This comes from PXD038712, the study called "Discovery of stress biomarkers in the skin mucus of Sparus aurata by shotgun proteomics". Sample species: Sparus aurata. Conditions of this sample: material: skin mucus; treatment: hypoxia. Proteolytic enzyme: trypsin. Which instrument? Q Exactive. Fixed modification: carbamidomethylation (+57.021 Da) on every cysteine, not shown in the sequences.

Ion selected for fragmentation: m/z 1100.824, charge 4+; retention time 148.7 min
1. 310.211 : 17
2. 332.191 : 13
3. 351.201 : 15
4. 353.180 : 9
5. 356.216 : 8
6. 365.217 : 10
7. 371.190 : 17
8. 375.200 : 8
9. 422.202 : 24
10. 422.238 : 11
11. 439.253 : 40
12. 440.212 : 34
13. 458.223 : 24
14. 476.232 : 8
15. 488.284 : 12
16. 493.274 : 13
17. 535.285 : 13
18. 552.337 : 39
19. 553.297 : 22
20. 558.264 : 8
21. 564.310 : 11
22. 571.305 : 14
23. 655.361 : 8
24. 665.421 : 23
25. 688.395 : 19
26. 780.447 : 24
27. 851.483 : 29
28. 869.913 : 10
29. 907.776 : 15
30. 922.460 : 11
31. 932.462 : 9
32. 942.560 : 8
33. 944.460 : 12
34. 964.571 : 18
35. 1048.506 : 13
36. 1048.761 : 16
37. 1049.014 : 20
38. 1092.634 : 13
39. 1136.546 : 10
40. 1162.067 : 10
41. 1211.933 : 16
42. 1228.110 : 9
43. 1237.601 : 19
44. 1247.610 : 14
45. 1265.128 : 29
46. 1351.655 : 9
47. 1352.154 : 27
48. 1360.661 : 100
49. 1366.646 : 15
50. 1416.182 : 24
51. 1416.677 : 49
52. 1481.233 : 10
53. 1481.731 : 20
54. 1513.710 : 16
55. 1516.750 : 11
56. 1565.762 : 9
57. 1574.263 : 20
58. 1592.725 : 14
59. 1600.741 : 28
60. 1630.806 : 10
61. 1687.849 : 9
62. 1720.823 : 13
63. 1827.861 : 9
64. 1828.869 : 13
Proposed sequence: SISTSIPVLELIDALQPNSVNFELVKTEDLSDEDKLDNAK
Reliability: 90%
PTMs: none
Chemical formula: C192H315N47O70
Explained intensity: 51%
Protein: Plastin-3 (LOC115568982, A0A671WPF7)
Residues: 530-569
Organism: Sparus aurata
Precursor neutral mass: 4399.267 Da
Order not shown by the fragments: S1-S5, I6-L11, L15-Q16, P17-V20, N21-V25, T27-D29, L30-D32, E33-D34, K35-D37, N38-K40
What each peak is: 310.211 is internal-IPV; 332.191 is y3; 356.216 is internal-LEL; 371.190 is b4-H2O; 439.253 is internal-PVLE; 458.223 is b5-H2O; 476.232 is b5; 552.337 is internal-PVLEL; 571.305 is b6-H2O; 665.421 is internal-PVLELI; 688.395 is y6; 932.462 is y8; 1162.067 is y20 2+; 1247.610 is y11; 1351.655 is y24-H2O 2+; 1352.154 is y24-NH3 2+; 1360.661 is y24 2+; 1416.182 is y25-NH3 2+; 1416.677 is y25-NH3 2+ 13C; 1481.233 is y26 2+; 1481.731 is y26 2+ 13C; 1516.750 is y27 2+; 1565.762 is y28-NH3 2+; 1574.263 is y28 2+; 1592.725 is y14; 1630.806 is y29 2+; 1720.823 is y15